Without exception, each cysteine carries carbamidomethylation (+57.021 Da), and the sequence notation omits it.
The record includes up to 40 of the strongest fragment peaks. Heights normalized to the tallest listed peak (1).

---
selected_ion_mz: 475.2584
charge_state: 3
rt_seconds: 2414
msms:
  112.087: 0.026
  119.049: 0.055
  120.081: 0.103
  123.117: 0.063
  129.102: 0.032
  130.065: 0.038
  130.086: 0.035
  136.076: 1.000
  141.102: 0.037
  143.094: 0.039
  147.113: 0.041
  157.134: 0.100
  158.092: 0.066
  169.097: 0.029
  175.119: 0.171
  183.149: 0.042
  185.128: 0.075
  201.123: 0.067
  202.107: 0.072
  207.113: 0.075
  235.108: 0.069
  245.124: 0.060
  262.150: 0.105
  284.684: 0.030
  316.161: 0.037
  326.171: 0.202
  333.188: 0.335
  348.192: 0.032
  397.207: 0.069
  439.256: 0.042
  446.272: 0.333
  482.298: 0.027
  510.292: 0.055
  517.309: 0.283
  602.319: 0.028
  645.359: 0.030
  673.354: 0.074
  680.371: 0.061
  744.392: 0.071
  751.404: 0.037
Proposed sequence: APLDLYAYALASR (0.99)
PTMs: none; Molecular formula: C66H102N16O19; Monoisotopic mass: 1422.7507 Da; Mass error: +1.9 ppm; Share of listed intensity explained: 85%; Bond coverage: 10 of 12; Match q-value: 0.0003
Fragment annotation: 112.09 Imm-R-NH3, 136.08 Imm-Y, 141.10 a2, 157.13 int AL-CO, 158.09 y1-NH3, 169.10 b2, 175.12 y1, 185.13 int AL, 207.11 int YA-CO, 235.11 int YA, 245.12 y2-NH3, 262.15 y2, 316.16 y3-NH3, 326.17 int PLD, 333.19 y3, 348.19 int LYA, 397.21 b4, 439.26 int PLDL, 446.27 y4, 482.30 a5, 510.29 b5, 517.31 y5, 602.32 int PLDLY, 645.36 a6, 673.35 b6, 680.37 y6, 744.39 b7, 751.40 y7

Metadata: Proteins were proteolysed with trypsin. The instrument in this experiment was Q Exactive; ions were fragmented by HCD.